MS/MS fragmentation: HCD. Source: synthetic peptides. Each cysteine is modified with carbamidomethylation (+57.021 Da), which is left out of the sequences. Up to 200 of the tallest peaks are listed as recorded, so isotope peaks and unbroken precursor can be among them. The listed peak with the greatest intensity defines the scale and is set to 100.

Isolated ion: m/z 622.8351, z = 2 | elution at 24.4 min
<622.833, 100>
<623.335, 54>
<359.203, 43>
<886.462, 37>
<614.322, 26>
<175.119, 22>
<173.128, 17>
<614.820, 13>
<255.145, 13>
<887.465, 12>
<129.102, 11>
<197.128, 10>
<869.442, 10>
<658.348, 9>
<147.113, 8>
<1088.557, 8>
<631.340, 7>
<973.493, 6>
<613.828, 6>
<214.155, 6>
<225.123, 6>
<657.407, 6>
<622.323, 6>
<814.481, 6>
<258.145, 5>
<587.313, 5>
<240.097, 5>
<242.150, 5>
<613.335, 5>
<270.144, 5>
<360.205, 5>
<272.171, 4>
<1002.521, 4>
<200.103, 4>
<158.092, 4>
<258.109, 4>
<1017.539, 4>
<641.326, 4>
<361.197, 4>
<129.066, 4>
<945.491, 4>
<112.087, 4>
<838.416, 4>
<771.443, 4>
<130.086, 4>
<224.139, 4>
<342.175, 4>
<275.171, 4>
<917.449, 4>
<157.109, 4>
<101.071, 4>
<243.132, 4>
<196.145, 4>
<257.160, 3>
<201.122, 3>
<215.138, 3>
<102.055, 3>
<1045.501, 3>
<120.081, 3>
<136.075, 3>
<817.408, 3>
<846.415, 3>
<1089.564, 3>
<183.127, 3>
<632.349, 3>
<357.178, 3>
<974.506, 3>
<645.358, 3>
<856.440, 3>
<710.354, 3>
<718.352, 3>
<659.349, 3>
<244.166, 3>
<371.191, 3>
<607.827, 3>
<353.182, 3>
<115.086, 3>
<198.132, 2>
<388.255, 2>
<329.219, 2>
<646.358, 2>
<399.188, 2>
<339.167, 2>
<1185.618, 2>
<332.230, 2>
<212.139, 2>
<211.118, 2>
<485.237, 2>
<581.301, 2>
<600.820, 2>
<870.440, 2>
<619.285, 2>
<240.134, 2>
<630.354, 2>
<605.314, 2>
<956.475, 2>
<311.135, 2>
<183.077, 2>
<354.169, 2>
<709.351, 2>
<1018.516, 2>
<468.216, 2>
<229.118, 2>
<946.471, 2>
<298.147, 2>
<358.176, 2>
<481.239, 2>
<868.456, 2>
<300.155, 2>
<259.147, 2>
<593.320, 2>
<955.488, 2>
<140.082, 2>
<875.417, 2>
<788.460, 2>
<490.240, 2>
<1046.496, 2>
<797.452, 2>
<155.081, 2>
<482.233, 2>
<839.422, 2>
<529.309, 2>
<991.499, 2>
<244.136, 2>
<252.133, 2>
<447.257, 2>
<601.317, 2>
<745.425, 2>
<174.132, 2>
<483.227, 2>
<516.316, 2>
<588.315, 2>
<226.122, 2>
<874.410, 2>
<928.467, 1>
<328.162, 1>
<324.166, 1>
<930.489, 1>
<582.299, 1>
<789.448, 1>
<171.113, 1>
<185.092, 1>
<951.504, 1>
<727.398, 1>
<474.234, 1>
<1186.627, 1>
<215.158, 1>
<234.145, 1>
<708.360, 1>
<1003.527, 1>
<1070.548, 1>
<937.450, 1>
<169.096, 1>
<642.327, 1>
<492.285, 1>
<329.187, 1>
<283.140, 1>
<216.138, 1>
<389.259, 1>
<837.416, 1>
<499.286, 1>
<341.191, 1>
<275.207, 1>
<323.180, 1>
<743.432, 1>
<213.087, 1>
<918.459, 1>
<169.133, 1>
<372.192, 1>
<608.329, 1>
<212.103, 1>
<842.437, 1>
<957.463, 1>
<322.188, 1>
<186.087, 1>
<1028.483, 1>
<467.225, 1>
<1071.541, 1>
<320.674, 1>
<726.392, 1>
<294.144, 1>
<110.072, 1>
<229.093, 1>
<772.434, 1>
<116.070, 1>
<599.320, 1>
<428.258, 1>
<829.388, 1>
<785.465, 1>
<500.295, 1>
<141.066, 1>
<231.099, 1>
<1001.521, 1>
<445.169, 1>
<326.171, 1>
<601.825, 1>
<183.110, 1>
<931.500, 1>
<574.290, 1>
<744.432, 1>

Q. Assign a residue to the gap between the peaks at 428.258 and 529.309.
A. The observed gap, 101.051, agrees with the residue mass of threonine (T), 101.048.

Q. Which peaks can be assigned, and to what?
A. 175.119 (y1 +R), 272.171 (y2 +P), 359.203 (y3 +S), 474.234 (y4 +D), 587.313 (y5 +L), 817.408 (y7 +TE), 930.489 (y8 +L), 1088.557 (y10 +AS), 428.258 (b4), 529.309 (b5 +T), 658.348 (b6 +E), 771.443 (b7 +L), 886.462 (b8 +D), 973.493 (b9 +S), 1070.548 (b10 +P), 157.109 (y1-H2O), 158.092 (y1-NH3), 255.145 (y2-NH3), 341.191 (y3-H2O), 342.175 (y3-NH3), 211.118 (b2-NH3), 298.147 (b3-NH3), 641.326 (b6-NH3), 320.674 (b6-H2O++), 868.456 (b8-H2O), 869.442 (b8-NH3), 955.488 (b9-H2O), 956.475 (b9-NH3), 630.354 (a6), 613.828 (prec-H2O++), 614.322 (prec-NH3++), 622.833 (prec++), 173.128 (int(SL-CO)), 185.092 (int(SP)), 197.128 (int(LT-H2O)), 201.122 (int(SL)), 213.087 (int(TE-H2O)), 215.138 (int(LT)), 225.123 (int(EL-H2O)), 229.118 (int(LD)), 231.099 (int(TE)), 243.132 (int(EL)), 102.055 (immonium E), 112.087 (immonium R-NH3), 174.132 (int(SL-CO) 13C), 198.132 (int(LT-H2O) 13C), 360.205 (y3 13C), 588.315 (y5 13C), 614.820 (prec-NH3++ 13C), 623.335 (prec++ 13C), 642.327 (b6-NH3 13C), 659.349 (b6 13C), 870.440 (b8-NH3 13C), 887.465 (b8 13C), 931.500 (y8 13C), 1089.564 (y10 13C)

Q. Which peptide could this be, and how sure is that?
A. RASLTELDSPR [99%]

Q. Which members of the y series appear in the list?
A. y1, y2, y3, y4, y5, y7, y8 and y10.

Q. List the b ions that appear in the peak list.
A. b4, b5, b6, b7, b8, b9 and b10.